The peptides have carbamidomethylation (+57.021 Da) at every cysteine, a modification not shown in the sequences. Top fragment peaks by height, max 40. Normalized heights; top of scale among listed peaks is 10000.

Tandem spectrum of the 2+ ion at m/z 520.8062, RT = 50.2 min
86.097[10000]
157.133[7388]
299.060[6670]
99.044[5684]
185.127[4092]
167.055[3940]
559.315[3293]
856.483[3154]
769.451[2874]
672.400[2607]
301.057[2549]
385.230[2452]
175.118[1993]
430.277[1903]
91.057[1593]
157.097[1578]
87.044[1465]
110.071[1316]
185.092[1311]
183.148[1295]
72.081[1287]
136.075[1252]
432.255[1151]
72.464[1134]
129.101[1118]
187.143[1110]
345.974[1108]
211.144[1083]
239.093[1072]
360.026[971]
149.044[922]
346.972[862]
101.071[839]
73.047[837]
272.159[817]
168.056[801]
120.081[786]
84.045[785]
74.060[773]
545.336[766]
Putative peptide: AISPLEAAIR (firm)
Calculated monoisotopic mass: 1039.6026 Da; Error: -4.6 ppm; Explained intensity: 54%; Bonds covered: 6 of 9; Protein's organism: Nitrospira moscoviensis; Precursor neutral mass: 1039.598 Da
Ion assignments:
86.097[10000] <imm(L/I)>
157.133[7388] <a2>
299.060[6670] <?>
99.044[5684] <?>
185.127[4092] <b2>
167.055[3940] <?>
559.315[3293] <y5>
856.483[3154] <y8>
769.451[2874] <y7>
672.400[2607] <y6>
301.057[2549] <?>
385.230[2452] <y7^2>
175.118[1993] <y1>
430.277[1903] <y4>
91.057[1593] <?>
157.097[1578] <int SP-CO>
87.044[1465] <?>
110.071[1316] <?>
185.092[1311] <int SP>
183.148[1295] <int PL-CO>
72.081[1287] <?>
136.075[1252] <?>
432.255[1151] <?>
72.464[1134] <?>
129.101[1118] <?>
187.143[1110] <?>
345.974[1108] <?>
211.144[1083] <int PL>
239.093[1072] <?>
360.026[971] <?>
149.044[922] <?>
346.972[862] <?>
101.071[839] <?>
73.047[837] <?>
272.159[817] <b3>
168.056[801] <?>
120.081[786] <?>
84.045[785] <imm(E-H2O)>
74.060[773] <?>
545.336[766] <?>

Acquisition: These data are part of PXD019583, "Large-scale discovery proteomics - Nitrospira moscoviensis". The sample material stems from Nitrospira moscoviensis. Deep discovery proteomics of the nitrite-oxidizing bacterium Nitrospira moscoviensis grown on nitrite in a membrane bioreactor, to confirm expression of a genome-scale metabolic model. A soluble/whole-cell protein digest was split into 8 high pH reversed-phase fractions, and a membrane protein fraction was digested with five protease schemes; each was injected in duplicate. Conditions of this sample: run type: fraction series; strain: M-1; genome: NZ_CP011801.1; material: cells; medium: NOB mineral salts medium with nitrite; setting: membrane bioreactor, steady state; extract: soluble protein fraction, high pH reversed-phase fractionated; fraction: high pH fraction 5. The protease used was trypsin. Data were collected on Q Exactive.